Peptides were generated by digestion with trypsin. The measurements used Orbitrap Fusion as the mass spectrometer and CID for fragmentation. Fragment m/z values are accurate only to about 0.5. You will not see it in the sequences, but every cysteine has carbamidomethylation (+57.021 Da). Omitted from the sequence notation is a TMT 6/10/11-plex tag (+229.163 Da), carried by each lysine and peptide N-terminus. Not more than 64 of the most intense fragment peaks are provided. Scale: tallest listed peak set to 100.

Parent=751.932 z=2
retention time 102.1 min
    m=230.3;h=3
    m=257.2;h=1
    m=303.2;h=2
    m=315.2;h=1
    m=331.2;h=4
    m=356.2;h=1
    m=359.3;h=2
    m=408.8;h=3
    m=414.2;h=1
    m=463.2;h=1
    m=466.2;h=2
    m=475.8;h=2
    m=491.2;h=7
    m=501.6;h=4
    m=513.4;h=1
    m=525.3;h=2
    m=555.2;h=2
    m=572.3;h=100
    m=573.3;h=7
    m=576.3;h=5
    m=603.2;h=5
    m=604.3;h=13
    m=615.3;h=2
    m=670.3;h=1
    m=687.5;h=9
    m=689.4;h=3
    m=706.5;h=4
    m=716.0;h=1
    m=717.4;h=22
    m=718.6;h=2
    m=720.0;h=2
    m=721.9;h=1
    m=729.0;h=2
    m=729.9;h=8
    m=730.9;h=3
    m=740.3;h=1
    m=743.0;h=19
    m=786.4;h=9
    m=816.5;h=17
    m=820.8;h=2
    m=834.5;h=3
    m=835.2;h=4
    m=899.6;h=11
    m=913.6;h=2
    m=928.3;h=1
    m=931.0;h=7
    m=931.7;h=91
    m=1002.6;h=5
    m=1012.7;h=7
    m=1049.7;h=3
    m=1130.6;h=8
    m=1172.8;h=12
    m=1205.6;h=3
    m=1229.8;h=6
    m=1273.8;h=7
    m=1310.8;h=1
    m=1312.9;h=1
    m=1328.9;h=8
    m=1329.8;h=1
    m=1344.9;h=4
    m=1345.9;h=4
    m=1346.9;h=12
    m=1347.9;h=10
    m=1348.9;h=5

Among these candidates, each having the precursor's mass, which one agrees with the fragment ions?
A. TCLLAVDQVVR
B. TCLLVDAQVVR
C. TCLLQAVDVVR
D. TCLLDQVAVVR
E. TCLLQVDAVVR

Choose B, TCLLVDAQVVR. In terms of matched b and y ions, the counts are 13 for A, 17 for B, 11 for C, 11 for D and 11 for E.

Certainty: confident
Identified fragments: y5 = 572.3 | y6 = 687.5 | y7 = 786.4 | y8 = 899.6 | y9 = 1012.7 | y10 = 1172.8 | b1 = 331.2 | b2 = 491.2 | b3 = 604.3 | b4 = 717.4 | b5 = 816.5 | b6 = 931.7 | b7 = 1002.6 | b8 = 1130.6 | b9 = 1229.8 | b10 = 1328.9 | a3 = 576.3 | a4 = 689.4 | precursor-H2O 2+ = 743.0 | y5 13C = 573.3 | b10 13C = 1329.8